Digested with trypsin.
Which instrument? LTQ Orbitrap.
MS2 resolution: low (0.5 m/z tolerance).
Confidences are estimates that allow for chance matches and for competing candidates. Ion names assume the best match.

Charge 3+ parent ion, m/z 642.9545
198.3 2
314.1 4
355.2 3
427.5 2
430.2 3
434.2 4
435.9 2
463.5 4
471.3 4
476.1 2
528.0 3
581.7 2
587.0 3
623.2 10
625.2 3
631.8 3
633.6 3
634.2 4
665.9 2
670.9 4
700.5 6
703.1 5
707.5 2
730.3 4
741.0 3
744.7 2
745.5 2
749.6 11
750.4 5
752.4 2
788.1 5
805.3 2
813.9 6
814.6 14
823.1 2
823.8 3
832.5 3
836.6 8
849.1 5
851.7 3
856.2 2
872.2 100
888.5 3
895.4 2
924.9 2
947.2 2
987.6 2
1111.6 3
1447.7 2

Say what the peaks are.
430.2 -> y3; 471.3 -> b10^2+; 625.2 -> b7; 700.5 -> y13^2+; 749.6 -> b16^2+; 813.9 -> b17^2+; 823.1 -> y17-H3PO4^2+; 836.6 -> y16^2+; 872.2 -> y17^2+

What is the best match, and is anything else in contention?
ALAGSKPSTKPAADAMES[Phospho]D 0.98

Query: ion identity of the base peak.
m/z: 872.2 | Ion: y17^2+ | Description: the last 17 residues (AGSKPSTKPAADAMESD), charge 2+

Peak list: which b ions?
b7, b10, b16 and b17.

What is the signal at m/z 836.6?
The peak at m/z 836.6 is assigned to y16^2+, which represents the last 16 residues (GSKPSTKPAADAMESD), charge 2+.